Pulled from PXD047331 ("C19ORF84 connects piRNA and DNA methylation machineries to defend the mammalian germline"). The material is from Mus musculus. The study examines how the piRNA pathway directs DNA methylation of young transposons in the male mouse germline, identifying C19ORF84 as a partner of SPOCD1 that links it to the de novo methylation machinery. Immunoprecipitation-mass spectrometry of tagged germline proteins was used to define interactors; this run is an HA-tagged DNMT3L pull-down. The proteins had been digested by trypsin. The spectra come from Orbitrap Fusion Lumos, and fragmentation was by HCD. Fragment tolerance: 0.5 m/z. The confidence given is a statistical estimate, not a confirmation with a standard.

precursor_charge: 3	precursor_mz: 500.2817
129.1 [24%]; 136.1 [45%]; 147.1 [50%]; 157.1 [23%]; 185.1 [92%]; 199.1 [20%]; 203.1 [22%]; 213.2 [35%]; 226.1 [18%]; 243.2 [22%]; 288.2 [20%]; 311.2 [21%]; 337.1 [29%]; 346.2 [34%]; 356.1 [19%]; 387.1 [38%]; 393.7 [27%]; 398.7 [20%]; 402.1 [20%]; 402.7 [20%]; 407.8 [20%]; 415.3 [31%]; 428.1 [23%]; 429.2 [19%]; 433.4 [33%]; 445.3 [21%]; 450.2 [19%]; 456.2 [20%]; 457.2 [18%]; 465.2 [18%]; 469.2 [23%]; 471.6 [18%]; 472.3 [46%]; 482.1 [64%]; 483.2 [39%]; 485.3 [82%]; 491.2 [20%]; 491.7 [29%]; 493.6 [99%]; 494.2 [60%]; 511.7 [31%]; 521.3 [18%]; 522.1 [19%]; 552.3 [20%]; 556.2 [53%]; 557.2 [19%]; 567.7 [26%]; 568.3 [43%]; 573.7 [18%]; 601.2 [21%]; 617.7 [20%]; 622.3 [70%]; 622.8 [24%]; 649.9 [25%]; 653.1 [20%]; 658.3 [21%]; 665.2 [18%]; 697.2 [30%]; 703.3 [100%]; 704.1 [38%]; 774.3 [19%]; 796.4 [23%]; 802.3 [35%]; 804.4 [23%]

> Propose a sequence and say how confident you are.
IVLNQEVM[+15.9949]APGAIK (prob. 0.99)

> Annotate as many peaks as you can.
147.1 is y1 | 185.1 is a2 | 213.2 is b2 | 243.2 is y2-NH3 or y5 2+ | 398.7 is b7 2+ | 402.1 is y8 2+ | 472.3 is b8 2+ | 485.3 is y5 | 494.2 is parent-H2O 3+ | 556.2 is y6 | 557.2 is y6 isotope | 568.3 is b5 | 703.3 is y7 | 796.4 is b7 | 802.3 is y8